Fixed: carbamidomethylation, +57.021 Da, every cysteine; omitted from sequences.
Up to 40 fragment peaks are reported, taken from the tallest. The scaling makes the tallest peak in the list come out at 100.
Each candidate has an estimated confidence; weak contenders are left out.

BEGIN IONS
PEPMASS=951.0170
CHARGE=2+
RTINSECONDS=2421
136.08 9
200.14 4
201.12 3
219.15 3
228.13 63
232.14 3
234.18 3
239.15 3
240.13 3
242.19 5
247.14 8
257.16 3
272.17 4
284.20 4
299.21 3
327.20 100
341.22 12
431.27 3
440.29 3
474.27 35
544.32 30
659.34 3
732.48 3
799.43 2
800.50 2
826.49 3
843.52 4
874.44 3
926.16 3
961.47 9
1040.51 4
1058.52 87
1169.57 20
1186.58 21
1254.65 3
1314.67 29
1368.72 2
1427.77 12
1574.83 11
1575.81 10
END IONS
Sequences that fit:
- (+43.01)-AIVFIKQPSSQDALQGR (near certain)
Calculated mass: 1900.0167 Da
Precursor error: +1.5 ppm
Intensity explained: 87%
Source protein: Inactive tyrosine-protein kinase 7 (PTK7, Q13308)
Location: 31-47
Protein's organism: Homo sapiens
Order not shown by the fragments: A1-I2, S10-Q11, A13-Q15, G16-R17
Matched peaks:
200.14  a2
219.15  int VF-CO
228.13  b2
232.14  y2
242.19  int IK
247.14  int VF
257.16  int KQ
299.21  a3
327.20  b3
474.27  b4
544.32  y5
659.34  y6
826.49  b7-NH3
843.52  b7
874.44  y8
961.47  y9
1040.51  y10-H2O
1058.52  y10
1169.57  y11-NH3
1186.58  y11
1314.67  y12
1427.77  y13
1574.83  y14

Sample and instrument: The sample under study is from Homo sapiens. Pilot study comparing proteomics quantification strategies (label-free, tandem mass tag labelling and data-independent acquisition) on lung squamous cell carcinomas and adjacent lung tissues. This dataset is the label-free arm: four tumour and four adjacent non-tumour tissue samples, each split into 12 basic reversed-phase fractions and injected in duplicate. Conditions of this sample: material: lung tissue; clinical group: lung squamous cell carcinoma tumor; method: label-free LC-MS/MS, Q Exactive, basic reversed-phase fractionation; fraction: bRPLC fraction 04. Which fragmentation method? HCD.